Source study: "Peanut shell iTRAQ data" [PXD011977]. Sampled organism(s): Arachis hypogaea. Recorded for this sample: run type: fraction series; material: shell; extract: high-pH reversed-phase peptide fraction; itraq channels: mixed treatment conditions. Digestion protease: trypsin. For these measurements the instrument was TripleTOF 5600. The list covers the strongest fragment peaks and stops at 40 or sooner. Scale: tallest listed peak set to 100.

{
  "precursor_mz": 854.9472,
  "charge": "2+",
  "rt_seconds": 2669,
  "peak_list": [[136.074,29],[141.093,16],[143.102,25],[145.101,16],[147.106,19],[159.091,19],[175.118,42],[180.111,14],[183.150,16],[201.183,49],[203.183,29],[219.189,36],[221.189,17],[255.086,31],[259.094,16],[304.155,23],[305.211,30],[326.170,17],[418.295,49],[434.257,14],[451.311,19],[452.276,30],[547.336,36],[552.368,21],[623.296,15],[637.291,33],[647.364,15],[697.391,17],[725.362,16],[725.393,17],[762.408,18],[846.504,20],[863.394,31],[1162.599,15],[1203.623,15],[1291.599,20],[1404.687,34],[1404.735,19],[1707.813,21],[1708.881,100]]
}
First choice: (+304.21)-LEWLPEGFEER (prob. 0.99)
Formula: C72[13C]7H117N18[15N]O23
Precursor error: +1.4 ppm
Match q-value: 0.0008
Residues whose order the peaks leave open: W3-L4, P5-E6, G7-E10
Peaks accounted for: imm(W) at 159.091, y1+ at 175.118, whole tag at 305.211, b1+ at 418.295, b2+ at 547.336, y5+ at 637.291, b4+ at 846.504, y7+ at 863.394, y10+ at 1291.599, prec+ at 1708.881